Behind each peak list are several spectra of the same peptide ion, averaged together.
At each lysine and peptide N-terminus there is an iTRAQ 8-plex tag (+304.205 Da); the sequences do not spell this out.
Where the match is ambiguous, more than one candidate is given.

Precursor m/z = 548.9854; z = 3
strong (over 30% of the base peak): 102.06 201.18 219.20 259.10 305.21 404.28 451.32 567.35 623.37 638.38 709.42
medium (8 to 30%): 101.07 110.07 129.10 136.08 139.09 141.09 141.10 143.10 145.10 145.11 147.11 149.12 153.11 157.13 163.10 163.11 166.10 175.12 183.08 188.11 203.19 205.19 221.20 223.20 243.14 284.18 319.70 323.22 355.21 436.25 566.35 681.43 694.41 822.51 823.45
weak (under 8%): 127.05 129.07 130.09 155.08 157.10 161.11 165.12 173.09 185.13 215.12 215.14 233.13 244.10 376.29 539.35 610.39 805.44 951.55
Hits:
1. VYAAIEAGDK 0.99
Chemical formula: C60[13C]14H121N17[15N]2O22
Calculated monoisotopic mass: 1643.9344 Da
Share of listed intensity explained: 54%
Bond coverage: 9 of 9
Explained peaks: 451.32: y1, 566.35: y2, 623.37: y3, 694.41: y4, 823.45: y5, 404.28: b1, 567.35: b2, 638.38: b3, 709.42: b4, 822.51: b5, 951.55: b6, 805.44: y5-H2O, 376.29: a1, 539.35: a2, 610.39: a3, 681.43: a4, 101.07: int AG-CO, 129.07: int AG, 157.13: int AI-CO, 185.13: int AI, 215.14: int IE-CO, 243.14: int IE, 244.10: int AGD, 102.06: immonium E, 136.08: immonium Y, 305.21: intact tag

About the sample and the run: This sample is of Escherichia coli origin. The peptide ions were fragmented by HCD.